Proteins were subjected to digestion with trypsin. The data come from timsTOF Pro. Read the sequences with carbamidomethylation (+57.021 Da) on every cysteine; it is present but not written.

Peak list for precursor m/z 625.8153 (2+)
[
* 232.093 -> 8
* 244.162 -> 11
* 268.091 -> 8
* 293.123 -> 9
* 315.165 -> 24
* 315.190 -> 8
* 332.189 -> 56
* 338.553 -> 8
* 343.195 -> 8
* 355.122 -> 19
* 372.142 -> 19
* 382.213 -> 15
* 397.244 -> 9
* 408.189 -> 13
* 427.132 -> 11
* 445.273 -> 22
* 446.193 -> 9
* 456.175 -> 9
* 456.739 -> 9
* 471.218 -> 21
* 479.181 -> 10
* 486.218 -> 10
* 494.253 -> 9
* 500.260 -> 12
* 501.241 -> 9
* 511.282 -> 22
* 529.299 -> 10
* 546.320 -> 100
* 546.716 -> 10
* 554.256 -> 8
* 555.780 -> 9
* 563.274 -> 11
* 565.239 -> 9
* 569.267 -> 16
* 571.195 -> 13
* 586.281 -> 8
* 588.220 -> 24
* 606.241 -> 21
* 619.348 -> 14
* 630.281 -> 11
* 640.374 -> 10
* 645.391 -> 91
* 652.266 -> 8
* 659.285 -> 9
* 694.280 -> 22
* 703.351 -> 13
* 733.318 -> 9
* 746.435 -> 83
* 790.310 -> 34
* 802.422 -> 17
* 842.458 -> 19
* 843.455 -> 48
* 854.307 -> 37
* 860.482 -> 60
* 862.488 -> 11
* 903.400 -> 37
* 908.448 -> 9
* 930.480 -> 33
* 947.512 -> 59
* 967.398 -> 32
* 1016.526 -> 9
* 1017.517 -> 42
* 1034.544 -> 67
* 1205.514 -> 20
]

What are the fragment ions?
332.189 -> y3 +QGK; 445.273 -> y4 +L; 546.320 -> y5 +T; 645.391 -> y6 +V; 746.435 -> y7 +T; 860.482 -> y8 +N; 947.512 -> y9 +S; 1034.544 -> y10 +S; 606.241 -> b6; 315.165 -> y3-NH3; 529.299 -> y5-NH3; 842.458 -> y8-H2O; 843.455 -> y8-NH3; 930.480 -> y9-NH3; 1016.526 -> y10-H2O; 1017.517 -> y10-NH3; 588.220 -> b6-H2O; 343.195 -> internal TLQ

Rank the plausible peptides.
1. DTSSNTVTLQGK (99%)

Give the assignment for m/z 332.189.
m/z 332.189 is labelled y3, which refers to the last 3 residues (QGK), charge 1+.

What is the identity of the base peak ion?
The ion at m/z 546.320 is y5, corresponding to the last 5 residues (TLQGK), charge 1+.

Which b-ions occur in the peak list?
b6.